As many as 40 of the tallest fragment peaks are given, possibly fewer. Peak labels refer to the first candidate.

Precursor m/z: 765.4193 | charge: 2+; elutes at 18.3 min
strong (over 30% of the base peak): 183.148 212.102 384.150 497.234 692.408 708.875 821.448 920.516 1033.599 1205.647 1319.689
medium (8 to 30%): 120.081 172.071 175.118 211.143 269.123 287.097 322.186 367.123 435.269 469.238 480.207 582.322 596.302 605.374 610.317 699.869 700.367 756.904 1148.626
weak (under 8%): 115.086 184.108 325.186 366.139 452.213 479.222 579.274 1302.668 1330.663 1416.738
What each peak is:
| m/z | ion |
|---|---|
| 120.081 | immonium F |
| 172.071 | NG internal |
| 175.118 | y1 |
| 183.148 | a2 |
| 184.108 | PN-CO internal |
| 211.143 | b2 |
| 212.102 | PN internal |
| 269.123 | PNG internal |
| 287.097 | NGD internal |
| 322.186 | y2 |
| 325.186 | b3 |
| 384.150 | PNGD internal |
| 435.269 | y3 |
| 469.238 | a5 |
| 479.222 | b5-H2O |
| 480.207 | b5-NH3 |
| 497.234 | b5 |
| 582.322 | a6 |
| 596.302 | PNGDIV internal |
| 605.374 | y5 |
| 610.317 | b6 |
| 692.408 | y6 |
| 699.869 | y13-H2O²⁺ |
| 700.367 | y13-NH3²⁺ |
| 708.875 | y13²⁺ |
| 756.904 | p-NH3²⁺ |
| 821.448 | y7 |
| 920.516 | y8 |
| 1033.599 | y9 |
| 1148.626 | y10 |
| 1205.647 | y11 |
| 1302.668 | y12-NH3 |
| 1319.689 | y12 |
| 1416.738 | y13 |
Peptide: LPNGDIVESGLIFR (firm, 99%)
Molecular formula: C69H112N18O21
Precursor error: -0.6 ppm
Matched intensity: 94%
Backbone bonds with an ion: 12 of 13
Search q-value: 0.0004
From protein: Glutamate dehydrogenase 2 (glud2, Q54VI3)
Location: 790-803
Taxon: Dictyostelium discoideum
Observed mass: 1528.824 Da
Stretches of unproven order: G10-L11

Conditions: Organisms in this study: Dictyostelium discoideum and Salmonella enterica subsp. enterica serovar Typhimurium str. 14028S. Proteolysis: trypsin. Instrument: Q Exactive, HCD.